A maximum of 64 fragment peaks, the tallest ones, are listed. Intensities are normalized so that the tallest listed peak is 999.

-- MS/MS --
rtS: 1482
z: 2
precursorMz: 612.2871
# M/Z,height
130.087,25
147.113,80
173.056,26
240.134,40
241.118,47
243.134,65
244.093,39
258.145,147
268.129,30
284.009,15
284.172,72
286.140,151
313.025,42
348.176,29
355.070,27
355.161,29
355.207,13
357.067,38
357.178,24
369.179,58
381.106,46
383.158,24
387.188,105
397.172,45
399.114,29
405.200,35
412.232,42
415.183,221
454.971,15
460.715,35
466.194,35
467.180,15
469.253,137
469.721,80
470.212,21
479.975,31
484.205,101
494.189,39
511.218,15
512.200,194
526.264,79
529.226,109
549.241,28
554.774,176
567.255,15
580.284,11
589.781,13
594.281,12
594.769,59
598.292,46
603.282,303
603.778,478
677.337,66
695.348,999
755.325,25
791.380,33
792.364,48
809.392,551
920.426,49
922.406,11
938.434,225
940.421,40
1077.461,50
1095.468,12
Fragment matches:
m/z 147.11: y1 +K
m/z 284.17: y2 +H
m/z 355.21: y3 +A
m/z 412.23: y4 +G
m/z 469.25: y5 +G
m/z 598.29: y6 +E
m/z 695.35: y7 +P
m/z 348.18: y7++
m/z 809.39: y8 +N
m/z 405.20: y8++
m/z 938.43: y9 +E
m/z 469.72: y9++
m/z 526.26: y10++ +L
m/z 554.77: y11++ +G
m/z 173.06: b2 +N(+0.98)G
m/z 286.14: b3 +L
m/z 415.18: b4 +E
m/z 529.23: b5 +N
m/z 755.33: b7 +PE
m/z 1077.46: b11
m/z 130.09: y1-NH3
m/z 580.28: y6-H2O
m/z 677.34: y7-H2O
m/z 791.38: y8-H2O
m/z 792.36: y8-NH3
m/z 920.43: y9-H2O
m/z 460.72: y9-H2O++
m/z 268.13: b3-H2O
m/z 397.17: b4-H2O
m/z 511.22: b5-H2O
m/z 512.20: b5-NH3
m/z 258.15: a3
m/z 387.19: a4
m/z 603.28: precursor-H2O++
m/z 603.78: precursor-NH3++
m/z 243.13: LE internal
m/z 244.09: EN internal
m/z 357.18: LEN internal
m/z 549.24: PEGGAH internal
First choice: N(+0.98)GLENPEGGAHK
How sure: 99%
Formula: C50H78N16O20 | Matched intensity: 86% | Organism: Homo sapiens | Observed mass: 1222.560 Da

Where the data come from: Species of origin: Homo sapiens. Digestion protease: trypsin. MS/MS fragmentation: HCD.